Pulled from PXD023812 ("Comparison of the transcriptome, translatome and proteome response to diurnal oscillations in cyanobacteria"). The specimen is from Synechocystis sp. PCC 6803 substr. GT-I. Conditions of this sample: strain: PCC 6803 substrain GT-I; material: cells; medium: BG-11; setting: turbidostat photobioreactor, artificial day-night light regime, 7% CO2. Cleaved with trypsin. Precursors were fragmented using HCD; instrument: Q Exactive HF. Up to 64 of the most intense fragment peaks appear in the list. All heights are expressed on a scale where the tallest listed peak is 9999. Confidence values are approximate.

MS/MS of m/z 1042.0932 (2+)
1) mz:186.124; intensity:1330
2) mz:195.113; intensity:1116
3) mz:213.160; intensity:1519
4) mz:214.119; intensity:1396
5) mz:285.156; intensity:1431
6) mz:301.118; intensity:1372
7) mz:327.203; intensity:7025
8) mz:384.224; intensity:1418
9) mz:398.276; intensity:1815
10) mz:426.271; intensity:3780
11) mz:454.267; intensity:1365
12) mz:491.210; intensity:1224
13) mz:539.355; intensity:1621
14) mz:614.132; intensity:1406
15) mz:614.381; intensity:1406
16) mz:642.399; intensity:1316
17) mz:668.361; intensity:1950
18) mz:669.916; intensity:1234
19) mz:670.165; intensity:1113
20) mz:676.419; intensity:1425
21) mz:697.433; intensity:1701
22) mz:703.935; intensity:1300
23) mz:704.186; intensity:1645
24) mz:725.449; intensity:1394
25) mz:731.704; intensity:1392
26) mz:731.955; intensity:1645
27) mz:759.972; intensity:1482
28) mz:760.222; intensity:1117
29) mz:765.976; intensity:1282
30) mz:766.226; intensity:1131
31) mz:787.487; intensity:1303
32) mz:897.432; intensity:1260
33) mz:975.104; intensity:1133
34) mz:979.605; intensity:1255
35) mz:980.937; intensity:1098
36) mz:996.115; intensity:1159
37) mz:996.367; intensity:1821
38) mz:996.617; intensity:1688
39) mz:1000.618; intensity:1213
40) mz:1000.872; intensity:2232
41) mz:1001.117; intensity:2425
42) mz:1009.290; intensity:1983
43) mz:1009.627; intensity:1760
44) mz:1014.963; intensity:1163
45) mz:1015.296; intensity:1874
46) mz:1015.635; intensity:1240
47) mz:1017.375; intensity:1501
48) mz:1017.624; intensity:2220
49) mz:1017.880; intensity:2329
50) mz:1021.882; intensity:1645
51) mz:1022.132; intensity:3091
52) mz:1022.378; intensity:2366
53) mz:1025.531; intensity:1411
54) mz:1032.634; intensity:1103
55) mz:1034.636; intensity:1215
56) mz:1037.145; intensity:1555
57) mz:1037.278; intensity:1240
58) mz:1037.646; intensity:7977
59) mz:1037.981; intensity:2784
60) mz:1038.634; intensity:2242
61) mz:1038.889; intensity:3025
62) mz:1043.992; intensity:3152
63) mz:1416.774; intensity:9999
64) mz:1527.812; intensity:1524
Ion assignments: 1416.774: y14, 213.160: b2, 327.203: b3, 426.271: b4, 539.355: b5, 1527.812: y15-NH3, 398.276: a4
Leading candidate: VLNVLQPGSLFGELALVDAK (likely, 65%) / none of these (unlikely, 35%)
Precursor neutral mass: 2082.172 Da